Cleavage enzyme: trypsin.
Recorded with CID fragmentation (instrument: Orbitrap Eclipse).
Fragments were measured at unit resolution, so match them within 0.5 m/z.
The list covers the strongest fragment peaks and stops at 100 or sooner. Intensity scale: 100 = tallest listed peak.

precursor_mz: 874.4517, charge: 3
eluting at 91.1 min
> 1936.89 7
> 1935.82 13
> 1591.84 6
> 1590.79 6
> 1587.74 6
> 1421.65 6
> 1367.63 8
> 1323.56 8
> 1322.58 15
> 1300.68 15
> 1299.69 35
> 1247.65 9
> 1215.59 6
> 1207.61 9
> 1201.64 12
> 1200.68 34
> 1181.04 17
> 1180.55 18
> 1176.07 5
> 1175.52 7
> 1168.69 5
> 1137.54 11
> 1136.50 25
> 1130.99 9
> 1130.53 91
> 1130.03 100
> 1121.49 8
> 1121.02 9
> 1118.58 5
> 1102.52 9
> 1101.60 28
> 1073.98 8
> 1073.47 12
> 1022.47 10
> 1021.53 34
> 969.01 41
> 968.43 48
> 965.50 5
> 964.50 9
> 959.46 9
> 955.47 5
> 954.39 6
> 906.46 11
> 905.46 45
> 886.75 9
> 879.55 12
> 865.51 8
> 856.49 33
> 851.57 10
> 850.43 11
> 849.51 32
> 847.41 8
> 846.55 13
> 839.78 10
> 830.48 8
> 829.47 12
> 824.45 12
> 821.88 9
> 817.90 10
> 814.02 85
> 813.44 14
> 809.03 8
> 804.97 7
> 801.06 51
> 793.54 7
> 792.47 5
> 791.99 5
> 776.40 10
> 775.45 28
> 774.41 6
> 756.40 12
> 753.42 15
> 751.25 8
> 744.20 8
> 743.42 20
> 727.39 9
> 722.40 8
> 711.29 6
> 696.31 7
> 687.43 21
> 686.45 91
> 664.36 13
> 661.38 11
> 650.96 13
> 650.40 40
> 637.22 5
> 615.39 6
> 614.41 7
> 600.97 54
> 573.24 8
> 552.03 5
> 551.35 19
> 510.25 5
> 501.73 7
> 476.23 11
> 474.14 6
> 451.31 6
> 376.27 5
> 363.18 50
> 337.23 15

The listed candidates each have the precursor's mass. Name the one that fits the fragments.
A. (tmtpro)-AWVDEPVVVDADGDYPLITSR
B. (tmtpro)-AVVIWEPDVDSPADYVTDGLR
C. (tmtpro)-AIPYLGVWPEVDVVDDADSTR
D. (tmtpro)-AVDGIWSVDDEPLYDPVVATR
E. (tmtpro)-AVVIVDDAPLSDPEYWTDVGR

(A)
The counts of b and y ions that match are 19 for A, 4 for B, 4 for C, 5 for D and 4 for E.

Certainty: 0.99
Identified fragments: 363.18: y3, 376.27: b1, 476.23: y4, 551.35: b7^2, 600.97: b8^2, 650.40: b9^2, 661.38: b3, 686.45: y6, 687.43: y6+i, 711.29: y13^2, 743.42: b11^2, 791.99: b12-18^2, 801.06: b12^2, 829.47: b13^2, 849.51: y7, 850.43: y7+i, 886.75: b14^2, 905.46: b5, 906.46: b5+i, 959.46: b15-18^2, 964.50: y8, 965.50: y8+i, 968.43: b15^2, 1021.53: y9, 1022.47: y9+i, 1073.47: b17^2, 1101.60: b7, 1102.52: b7+i, 1118.58: y10-18, 1121.02: b18-18^2, 1130.03: b18^2, 1136.50: y10, 1137.54: y10+i, 1180.55: b19^2, 1200.68: b8, 1201.64: b8+i, 1207.61: y11, 1299.69: b9, 1300.68: b9+i, 1322.58: y12, 1323.56: y12+i, 1421.65: y13, 1935.82: b15, 1936.89: b15+i